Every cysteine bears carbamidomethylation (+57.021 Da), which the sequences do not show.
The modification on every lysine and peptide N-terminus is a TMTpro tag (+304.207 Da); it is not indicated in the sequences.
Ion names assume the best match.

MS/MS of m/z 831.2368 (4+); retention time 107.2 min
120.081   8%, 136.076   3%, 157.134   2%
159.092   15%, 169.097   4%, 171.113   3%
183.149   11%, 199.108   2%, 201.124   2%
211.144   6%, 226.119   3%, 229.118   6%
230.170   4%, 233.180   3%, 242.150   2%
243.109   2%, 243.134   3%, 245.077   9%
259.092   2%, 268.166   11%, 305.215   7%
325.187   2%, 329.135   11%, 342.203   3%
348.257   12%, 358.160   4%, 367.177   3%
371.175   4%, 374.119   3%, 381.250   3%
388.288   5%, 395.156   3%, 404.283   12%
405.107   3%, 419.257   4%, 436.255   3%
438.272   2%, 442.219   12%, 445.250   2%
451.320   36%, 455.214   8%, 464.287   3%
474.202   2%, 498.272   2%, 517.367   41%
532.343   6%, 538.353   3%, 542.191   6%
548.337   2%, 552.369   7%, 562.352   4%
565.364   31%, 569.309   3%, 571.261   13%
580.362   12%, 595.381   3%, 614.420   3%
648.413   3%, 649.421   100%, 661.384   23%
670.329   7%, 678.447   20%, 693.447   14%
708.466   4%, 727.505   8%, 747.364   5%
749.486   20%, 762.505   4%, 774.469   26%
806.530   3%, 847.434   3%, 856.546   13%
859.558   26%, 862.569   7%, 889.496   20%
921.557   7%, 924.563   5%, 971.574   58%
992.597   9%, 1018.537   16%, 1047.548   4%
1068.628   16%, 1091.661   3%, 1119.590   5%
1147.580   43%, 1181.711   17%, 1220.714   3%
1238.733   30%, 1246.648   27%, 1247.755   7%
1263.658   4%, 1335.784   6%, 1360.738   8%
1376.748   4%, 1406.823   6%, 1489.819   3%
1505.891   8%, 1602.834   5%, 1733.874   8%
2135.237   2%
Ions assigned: 451.320 [y1 +K]; 552.369 [y2 +T]; 649.421 [y3 +P]; 762.505 [y4 +L]; 859.558 [y5 +P]; 1263.658 [y8 +DEC]; 1376.748 [y9 +L]; 1489.819 [y10 +L]; 404.283 [b1 +V]; 517.367 [b2 +I]; 614.420 [b3 +P]; 727.505 [b4 +L]; 856.546 [b5 +E]; 971.574 [b6 +D]; 1068.628 [b7 +P]; 1181.711 [b8 +L]; 1238.733 [b9 +G]; 1335.784 [b10 +P]; 1406.823 [b11 +A]; 1505.891 [b12 +V]; 1220.714 [b9-H2O]; 169.097 [internal PA]; 171.113 [internal LG]; 183.149 [internal IP-CO]; 199.108 [internal PT]; 201.124 [internal LD-CO]; 211.144 [internal IP]; 226.119 [internal GPA]; 229.118 [internal LD]; 243.134 [internal LE]; 245.077 [internal ED]; 268.166 [internal PLG]; 325.187 [internal GPAV]; 342.203 [internal LLD]; 358.160 [internal LED]; 371.175 [internal CPL]; 381.250 [internal PAVI]; 405.107 [internal DEC]; 436.255 [internal PLGPA]; 455.214 [internal PLED]; 595.381 [internal PAVITL]; 305.215 [whole tag]
Putative peptide: VIPLEDPLGPAVITLLLDECPLPTK (prob. 0.99)
Calculated monoisotopic mass: 3320.9166 Da
Intensity explained: 51%
Bonds covered: 20 of 24
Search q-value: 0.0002
Source protein: Ring finger and SPRY domain containing 1 (Rspry1, A0A0G2K1G4)
Organism: Rattus norvegicus
Observed mass: 3320.918 Da
Stretches of unproven order: I13-L15, D18-C20

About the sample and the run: The sample under study is from Rattus norvegicus. Sample details: material: hippocampus; time: aged (70 weeks old at start); tmt mix: ethanol gavage and water gavage rats; fraction: 10. The protease used was trypsin. What were the spectra measured on? Q Exactive HF.